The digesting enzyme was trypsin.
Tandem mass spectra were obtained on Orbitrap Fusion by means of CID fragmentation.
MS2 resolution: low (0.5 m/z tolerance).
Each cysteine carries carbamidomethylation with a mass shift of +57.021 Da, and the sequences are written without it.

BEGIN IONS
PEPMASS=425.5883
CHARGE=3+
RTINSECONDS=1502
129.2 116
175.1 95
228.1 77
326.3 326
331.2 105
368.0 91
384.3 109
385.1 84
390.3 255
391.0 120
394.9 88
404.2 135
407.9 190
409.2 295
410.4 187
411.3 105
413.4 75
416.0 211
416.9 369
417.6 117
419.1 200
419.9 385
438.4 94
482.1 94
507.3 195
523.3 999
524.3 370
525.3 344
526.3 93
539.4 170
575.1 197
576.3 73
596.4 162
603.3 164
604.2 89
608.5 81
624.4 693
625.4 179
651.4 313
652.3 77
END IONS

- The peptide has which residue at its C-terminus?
  Arginine [R].

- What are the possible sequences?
  RAPLSVKNYAR
Estimated confidence: 99%

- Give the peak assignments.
  523.3 [y4] | 624.4 [b6] | 326.3 [y5(2+)] | 651.4 [y5] | 409.2 [y3] | 625.4 [b6+i] | 129.2 [a1] | 175.1 [y1] | 438.4 [b4] | 652.3 [y5+i]

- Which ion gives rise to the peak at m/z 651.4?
  The peak at m/z 651.4 belongs to y5, i.e. the last 5 residues (KNYAR), charge 1+.

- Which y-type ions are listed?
  y1, y3, y4 and y5.